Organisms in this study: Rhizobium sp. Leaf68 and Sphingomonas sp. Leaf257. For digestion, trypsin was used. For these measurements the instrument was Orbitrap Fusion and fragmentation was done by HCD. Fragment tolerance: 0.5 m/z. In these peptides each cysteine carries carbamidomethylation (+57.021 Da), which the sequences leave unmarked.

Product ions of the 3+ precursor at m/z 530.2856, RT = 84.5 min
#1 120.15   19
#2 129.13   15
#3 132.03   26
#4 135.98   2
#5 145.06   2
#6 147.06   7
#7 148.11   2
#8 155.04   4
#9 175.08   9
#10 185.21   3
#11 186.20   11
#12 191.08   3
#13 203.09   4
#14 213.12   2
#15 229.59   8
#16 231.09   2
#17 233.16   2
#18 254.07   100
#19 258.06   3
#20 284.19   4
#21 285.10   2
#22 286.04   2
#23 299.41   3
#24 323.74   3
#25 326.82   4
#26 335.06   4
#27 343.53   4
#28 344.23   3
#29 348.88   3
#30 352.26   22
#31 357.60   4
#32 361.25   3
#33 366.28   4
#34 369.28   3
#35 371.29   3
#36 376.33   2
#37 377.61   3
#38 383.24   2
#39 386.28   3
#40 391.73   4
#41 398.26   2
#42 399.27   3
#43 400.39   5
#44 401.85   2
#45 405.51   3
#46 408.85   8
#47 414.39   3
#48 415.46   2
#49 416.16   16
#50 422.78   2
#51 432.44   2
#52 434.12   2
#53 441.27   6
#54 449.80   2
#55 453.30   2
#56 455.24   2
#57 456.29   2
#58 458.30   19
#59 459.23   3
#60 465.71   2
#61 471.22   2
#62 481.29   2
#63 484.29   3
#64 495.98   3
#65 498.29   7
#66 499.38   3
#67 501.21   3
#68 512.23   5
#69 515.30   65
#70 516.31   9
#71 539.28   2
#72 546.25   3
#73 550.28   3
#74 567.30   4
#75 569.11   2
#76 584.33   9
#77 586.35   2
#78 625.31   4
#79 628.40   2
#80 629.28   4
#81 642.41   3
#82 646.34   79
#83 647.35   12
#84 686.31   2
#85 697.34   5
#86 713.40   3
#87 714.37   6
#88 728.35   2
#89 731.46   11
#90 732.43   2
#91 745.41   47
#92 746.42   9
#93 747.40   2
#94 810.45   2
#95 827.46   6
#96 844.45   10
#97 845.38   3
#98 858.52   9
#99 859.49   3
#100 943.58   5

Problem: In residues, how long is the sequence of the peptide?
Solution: 14 residues in total.

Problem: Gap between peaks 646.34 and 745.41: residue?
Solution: Observed difference: 99.07. Matching residue: valine (V). Residue mass: 99.07.

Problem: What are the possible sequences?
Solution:
  GKLGNNFLVMGPWR: firm

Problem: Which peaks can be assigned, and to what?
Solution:
120.15,Imm-F
175.08,y1
186.20,b2
229.59,y3^2+
344.23,y2-NH3
361.25,y2
366.28,b7^2+
441.27,y3-NH3
453.30,b5-NH3
458.30,y3
459.23,y3 iso1
498.29,y4-NH3
499.38,y4-NH3 iso1
515.30,y4
516.31,y4 iso1
567.30,b6-NH3
584.33,b6
629.28,y5-NH3
646.34,y5
647.35,y5 iso1
713.40,b7-H2O
731.46,b7
732.43,b7 iso1
745.41,y6
746.42,y6 iso1
844.45,b8
845.38,b8 iso1
858.52,y7
859.49,y7 iso1
943.58,b9

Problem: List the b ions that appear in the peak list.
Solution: b2, b6, b7, b8 and b9.

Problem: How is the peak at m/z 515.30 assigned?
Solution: At m/z 515.30: y4, corresponding to the last 4 residues (GPWR), charge 1+.

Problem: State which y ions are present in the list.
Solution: y1, y2, y3, y4, y5, y6 and y7.